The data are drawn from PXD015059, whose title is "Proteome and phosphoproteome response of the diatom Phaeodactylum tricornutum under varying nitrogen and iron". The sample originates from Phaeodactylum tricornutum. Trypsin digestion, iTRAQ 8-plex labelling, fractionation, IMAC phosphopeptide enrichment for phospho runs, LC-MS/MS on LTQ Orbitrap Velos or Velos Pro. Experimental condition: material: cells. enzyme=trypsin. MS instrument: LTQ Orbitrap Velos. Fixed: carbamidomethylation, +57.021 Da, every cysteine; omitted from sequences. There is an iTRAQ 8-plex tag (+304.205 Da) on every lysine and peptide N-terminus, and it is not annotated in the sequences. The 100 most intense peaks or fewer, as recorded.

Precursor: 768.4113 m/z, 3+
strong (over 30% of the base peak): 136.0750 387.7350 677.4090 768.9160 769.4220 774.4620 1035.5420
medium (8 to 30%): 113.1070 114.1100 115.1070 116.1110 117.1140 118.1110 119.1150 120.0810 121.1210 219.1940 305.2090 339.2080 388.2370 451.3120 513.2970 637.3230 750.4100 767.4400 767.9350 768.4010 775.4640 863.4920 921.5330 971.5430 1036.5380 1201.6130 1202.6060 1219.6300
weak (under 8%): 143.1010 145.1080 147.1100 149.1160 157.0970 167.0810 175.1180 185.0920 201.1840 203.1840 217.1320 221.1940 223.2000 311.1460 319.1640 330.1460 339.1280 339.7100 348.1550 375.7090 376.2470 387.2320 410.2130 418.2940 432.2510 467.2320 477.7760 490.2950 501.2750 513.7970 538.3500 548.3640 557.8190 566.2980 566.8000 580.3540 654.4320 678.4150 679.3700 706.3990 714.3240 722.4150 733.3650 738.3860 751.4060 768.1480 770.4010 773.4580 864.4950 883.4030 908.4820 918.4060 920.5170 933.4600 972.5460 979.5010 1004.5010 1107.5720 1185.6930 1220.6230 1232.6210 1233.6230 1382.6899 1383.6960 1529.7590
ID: ANM[Oxidation]IIGDPSYFPPEK, almost certain
Molecular formula: C91[13C]14H163N23[15N]2O30S
Monoisotopic mass: 2302.2129 Da
Matched intensity: 67%
Cleavages seen: 13 of 14
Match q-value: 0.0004
Protein's organism: Phaeodactylum tricornutum
Precursor neutral mass: 2302.212 Da
Residues the ladder does not order: P8-S9
Matched peaks: tag reporter = 113.1070, tag reporter = 114.1100, tag reporter = 115.1070, tag reporter = 116.1110, tag reporter = 117.1140, tag reporter = 118.1110, tag reporter = 119.1150, tag reporter = 121.1210, Y immonium = 136.0750, PS-CO internal = 157.0970, PS-H2O internal = 167.0810, PS internal = 185.0920, intact tag = 305.2090, PSY-H2O internal = 330.1460, y(3) 2+ = 339.2080, y(3) 2+ M+1 = 339.7100, PSY internal = 348.1550, b(1) = 376.2470, y(4) 2+ = 387.7350, y(4) 2+ M+1 = 388.2370, y(1) = 451.3120, b(2) = 490.2950, y(2) = 580.3540, b(3) = 637.3230, y(3) = 677.4090, y(3) M+1 = 678.4150, a(4) = 722.4150, b(4) = 750.4100, y(4) = 774.4620, y(4) M+1 = 775.4640, b(5) = 863.4920, b(5) M+1 = 864.4950, b(6) = 920.5170, y(5) = 921.5330, b(7)-CH4SO = 971.5430, b(7)-CH4SO M+1 = 972.5460, b(7) = 1035.5420, b(7) M+1 = 1036.5380, b(9)-H2O = 1201.6130, b(9)-H2O M+1 = 1202.6060, b(9) = 1219.6300, b(9) M+1 = 1220.6230, b(10) = 1382.6899, b(10) M+1 = 1383.6960, b(11) = 1529.7590